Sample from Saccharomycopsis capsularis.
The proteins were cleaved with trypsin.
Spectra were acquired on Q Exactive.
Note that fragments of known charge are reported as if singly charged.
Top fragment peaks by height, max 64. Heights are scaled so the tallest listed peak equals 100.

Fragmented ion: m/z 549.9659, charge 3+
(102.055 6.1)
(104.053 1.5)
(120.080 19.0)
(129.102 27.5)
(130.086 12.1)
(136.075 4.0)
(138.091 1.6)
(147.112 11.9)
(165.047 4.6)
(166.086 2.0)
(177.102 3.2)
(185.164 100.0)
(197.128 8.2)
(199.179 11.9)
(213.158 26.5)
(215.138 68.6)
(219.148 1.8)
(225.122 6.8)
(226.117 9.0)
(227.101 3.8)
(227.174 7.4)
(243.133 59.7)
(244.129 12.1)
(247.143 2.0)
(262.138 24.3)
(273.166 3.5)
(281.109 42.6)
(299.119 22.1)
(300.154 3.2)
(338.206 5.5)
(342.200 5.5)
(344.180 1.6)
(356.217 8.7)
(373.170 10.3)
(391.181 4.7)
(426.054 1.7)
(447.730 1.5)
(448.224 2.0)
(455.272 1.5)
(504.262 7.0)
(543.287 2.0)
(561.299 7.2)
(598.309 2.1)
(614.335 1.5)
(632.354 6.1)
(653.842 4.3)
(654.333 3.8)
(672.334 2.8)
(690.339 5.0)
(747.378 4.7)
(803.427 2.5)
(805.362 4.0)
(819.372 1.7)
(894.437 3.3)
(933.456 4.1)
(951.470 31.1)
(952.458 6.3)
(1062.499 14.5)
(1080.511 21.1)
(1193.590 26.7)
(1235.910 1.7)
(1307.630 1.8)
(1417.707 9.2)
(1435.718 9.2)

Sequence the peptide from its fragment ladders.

For precursor m/z 549.9659 and charge 3+: neutral mass 1646.876 Da.

Here is the y series, read from the C-terminus and starting from water plus a proton (19.018):
y1 147.112: +128.094 = K
y2 262.138: +115.026 = D
y3 391.181: +129.043 = E
y4 504.262: +113.081 = L/I
y5 632.354: +128.092 = K
y6 747.378: +115.024 = D
y7 894.437: +147.059 = F
y8 951.470: +57.033 = G
y9 1080.511: +129.041 = E
y10 1193.590: +113.079 = L/I
y12 1435.718: +242.128 = possibly E + L/I, or K + N
Gap from the last y ion to MH+: 212.17 = possibly L/I + V

b series, N-terminal end first, starting from the mass of a proton (1.007):
b2 213.158: +212.151 = possibly L/I + V
b3 342.200: +129.042 = E

b 342.200 plus y 1193.590 differs from the neutral mass plus two protons by 113.10 = L/I

What the steps support is [212.151]ELLEGFDKLEDK; they leave the rest open. L = Leu or Ile.

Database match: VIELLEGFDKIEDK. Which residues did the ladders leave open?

212.151 Da is VI, whose residues add up to 212.152.
Total: 1646.877 Da calculated, 1646.876 Da from the precursor.

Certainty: 0.99
Fragment annotation: 147.11 y1, 262.14 y2, 391.18 y3, 504.26 y4, 632.35 y5, 747.38 y6, 894.44 y7, 447.73 y7(2+), 951.47 y8, 1080.51 y9, 1193.59 y10, 653.84 y11(2+), 1435.72 y12, 213.16 b2, 342.20 b3, 129.10 y1-H2O, 130.09 y1-NH3, 244.13 y2-H2O, 373.17 y3-H2O, 614.34 y5-H2O, 933.46 y8-H2O, 1062.50 y9-H2O, 1417.71 y12-H2O, 185.16 a2, 199.18 int(LL-CO), 215.14 int(IE-CO), 225.12 int(IE-H2O), 227.17 int(LL), 243.13 int(IE), 300.15 int(LEG), 338.21 int(IEL-H2O), 356.22 int(IEL), 102.06 E immonium, 120.08 F immonium